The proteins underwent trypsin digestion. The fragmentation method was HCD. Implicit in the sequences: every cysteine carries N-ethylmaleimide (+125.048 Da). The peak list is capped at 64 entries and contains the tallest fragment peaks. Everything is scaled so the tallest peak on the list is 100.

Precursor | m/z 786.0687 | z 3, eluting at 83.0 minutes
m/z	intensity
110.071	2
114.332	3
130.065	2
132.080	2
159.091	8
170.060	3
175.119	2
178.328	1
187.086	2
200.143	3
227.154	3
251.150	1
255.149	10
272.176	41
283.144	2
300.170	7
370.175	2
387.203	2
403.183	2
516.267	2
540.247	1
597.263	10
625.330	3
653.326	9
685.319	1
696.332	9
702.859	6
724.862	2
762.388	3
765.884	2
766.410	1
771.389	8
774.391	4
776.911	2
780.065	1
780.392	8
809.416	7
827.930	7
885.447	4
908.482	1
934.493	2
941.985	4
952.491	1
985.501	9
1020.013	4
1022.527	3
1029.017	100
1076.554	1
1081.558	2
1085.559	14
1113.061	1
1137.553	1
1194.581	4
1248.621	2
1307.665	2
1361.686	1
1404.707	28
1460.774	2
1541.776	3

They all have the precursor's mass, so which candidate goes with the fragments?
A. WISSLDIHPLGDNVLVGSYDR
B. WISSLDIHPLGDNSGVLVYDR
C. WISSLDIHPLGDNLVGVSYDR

A (WISSLDIHPLGDNVLVGSYDR).

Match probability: 0.99
Fragment matches:
ion	m/z
H immonium	110.071
W immonium	159.091
y1+	175.119
IH internal	251.150
a2+	272.176
b2+	300.170
b3+	387.203
SSLD internal	403.183
b9-H2O++	516.267
y4+	540.247
y5+	597.263
y6+	696.332
y13++	702.859
b13++	724.862
y14-H2O++	762.388
b14-NH3++	765.884
y14++	771.389
b14++	774.391
parent-H2O+++	780.065
parent-NH3+++	780.392
y7+	809.416
y15++	827.930
y16++	885.447
y8+	908.482
y17++	941.985
b8+	952.491
y18++	985.501
y19-H2O++	1020.013
y9+	1022.527
y19++	1029.017
y20-H2O++	1076.554
y20++	1085.559
y10+	1137.553
y11+	1194.581
y12+	1307.665
y13+	1404.707
y14+	1541.776